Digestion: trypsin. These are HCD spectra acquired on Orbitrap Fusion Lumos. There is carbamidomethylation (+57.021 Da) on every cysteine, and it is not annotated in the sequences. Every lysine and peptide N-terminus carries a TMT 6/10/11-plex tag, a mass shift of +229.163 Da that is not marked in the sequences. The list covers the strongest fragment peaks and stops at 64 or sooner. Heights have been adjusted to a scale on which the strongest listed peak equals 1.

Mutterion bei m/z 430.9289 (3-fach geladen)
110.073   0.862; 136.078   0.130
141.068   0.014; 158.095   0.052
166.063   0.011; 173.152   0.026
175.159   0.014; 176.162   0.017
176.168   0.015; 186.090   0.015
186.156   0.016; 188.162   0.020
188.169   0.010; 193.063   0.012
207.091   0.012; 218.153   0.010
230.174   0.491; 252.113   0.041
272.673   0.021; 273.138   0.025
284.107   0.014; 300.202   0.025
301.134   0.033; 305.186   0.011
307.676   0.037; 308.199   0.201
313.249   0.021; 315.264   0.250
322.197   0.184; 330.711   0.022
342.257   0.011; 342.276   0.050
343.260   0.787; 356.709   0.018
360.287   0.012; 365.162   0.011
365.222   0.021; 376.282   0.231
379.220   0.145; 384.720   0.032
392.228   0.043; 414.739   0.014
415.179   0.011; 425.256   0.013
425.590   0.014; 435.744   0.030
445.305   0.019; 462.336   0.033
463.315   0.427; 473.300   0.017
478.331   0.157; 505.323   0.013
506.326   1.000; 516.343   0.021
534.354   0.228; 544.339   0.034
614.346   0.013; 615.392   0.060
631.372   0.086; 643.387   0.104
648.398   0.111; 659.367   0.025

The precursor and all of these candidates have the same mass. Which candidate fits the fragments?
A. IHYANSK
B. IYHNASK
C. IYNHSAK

Which one? B, IYHNASK.

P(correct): 99%
Ions assigned: b2 at 506.326; Imm-H at 110.073; b1 at 343.260; intact tag at 230.174; y2 at 463.315; a1 at 315.264; y1 at 376.282; y3 at 534.354; b3^2 at 322.197; a2 at 478.331; b4^2 at 379.220; Imm-Y at 136.078; y4 at 648.398; b3 at 643.387; y4-NH3 at 631.372; a3 at 615.392; int(NA-CO) at 158.095; int(HN) at 252.113; int(YH) at 301.134; y5-NH3^2 at 384.720; int(YH-CO) at 273.138; y3-H2O at 516.343; y2-H2O at 445.305; int(NA) at 186.090; b5^2 at 414.739; prec-NH3^3 isotope at 425.590; prec-NH3^3 at 425.256; int(YHN) at 415.179